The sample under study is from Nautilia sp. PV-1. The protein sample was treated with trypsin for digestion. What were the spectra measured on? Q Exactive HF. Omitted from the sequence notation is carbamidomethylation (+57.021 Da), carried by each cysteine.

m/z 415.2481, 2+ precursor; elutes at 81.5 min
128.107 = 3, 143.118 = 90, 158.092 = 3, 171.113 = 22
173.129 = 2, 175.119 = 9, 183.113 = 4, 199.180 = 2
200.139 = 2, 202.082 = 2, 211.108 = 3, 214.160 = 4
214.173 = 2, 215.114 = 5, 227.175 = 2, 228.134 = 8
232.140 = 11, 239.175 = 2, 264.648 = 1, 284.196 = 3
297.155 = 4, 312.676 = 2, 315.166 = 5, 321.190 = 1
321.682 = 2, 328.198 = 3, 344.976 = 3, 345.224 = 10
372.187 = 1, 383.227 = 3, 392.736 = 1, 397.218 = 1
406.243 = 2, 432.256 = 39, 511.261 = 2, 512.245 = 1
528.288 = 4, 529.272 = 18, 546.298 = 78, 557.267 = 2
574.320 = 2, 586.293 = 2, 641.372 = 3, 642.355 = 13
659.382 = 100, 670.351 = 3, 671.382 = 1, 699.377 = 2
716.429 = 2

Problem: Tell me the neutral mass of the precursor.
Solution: (m/z − 1.00728) × 2 = 828.482 Da.

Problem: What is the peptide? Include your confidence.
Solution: GILNSLGR
Probability: 0.99
Other contenders: none

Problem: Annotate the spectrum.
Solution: a2 143.118, y1-17 158.092, b2 171.113, y1 175.119, int. IL-28 199.180, int. LN-28 200.139, int. NS 202.082, y2-17 215.114, int. IL 227.175, int. LN 228.134, y2 232.140, y5-18^2 264.648, b3 284.196, int. LNS-18 297.155, int. LNS 315.166, y6-18^2 321.190, y6-17^2 321.682, y3-17 328.198, y3 345.224, int. NSLG 372.187, precursor-18^2 406.243, y4 432.256, y5-18 528.288, y5-17 529.272, y5 546.298, y6-18 641.372, y6-17 642.355, y6 659.382

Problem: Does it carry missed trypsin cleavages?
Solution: No.

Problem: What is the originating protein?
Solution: Cytochrome bd oxidase subunit II (NAMH_0092, B9L7C1, Nautilia profundicola), residues 54 to 61.

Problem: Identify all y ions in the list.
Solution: y1, y2, y3, y4, y5 and y6.

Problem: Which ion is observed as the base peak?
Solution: The identity of the m/z 659.382 peak is y6: the last 6 residues (LNSLGR), charge 1+.